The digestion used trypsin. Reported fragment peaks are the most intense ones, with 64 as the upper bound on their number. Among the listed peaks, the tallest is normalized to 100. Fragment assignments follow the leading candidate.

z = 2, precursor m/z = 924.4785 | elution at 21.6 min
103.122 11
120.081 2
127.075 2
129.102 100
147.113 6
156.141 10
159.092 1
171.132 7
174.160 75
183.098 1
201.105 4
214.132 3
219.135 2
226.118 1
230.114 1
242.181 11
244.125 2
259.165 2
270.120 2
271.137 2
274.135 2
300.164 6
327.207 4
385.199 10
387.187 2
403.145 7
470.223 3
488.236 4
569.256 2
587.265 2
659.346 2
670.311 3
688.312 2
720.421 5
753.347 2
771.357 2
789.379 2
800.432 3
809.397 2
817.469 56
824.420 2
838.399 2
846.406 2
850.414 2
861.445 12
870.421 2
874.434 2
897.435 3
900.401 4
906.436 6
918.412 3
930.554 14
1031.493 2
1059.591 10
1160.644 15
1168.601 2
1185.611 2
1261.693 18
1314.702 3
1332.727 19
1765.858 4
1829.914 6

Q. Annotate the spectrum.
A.
- 720.421: y6
- 817.469: y7
- 930.554: y8
- 1059.591: y9
- 1160.644: y10
- 1261.693: y11
- 1332.727: y12
- 403.145: b4
- 587.265: b6
- 688.312: b7
- 918.412: b9
- 1031.493: b10
- 800.432: y7-NH3
- 1314.702: y12-H2O
- 569.256: b6-H2O
- 670.311: b7-H2O
- 771.357: b8-H2O
- 900.401: b9-H2O
- 387.187: internal ASDI

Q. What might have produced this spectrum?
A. EASDIATTELPPTHPIR - confident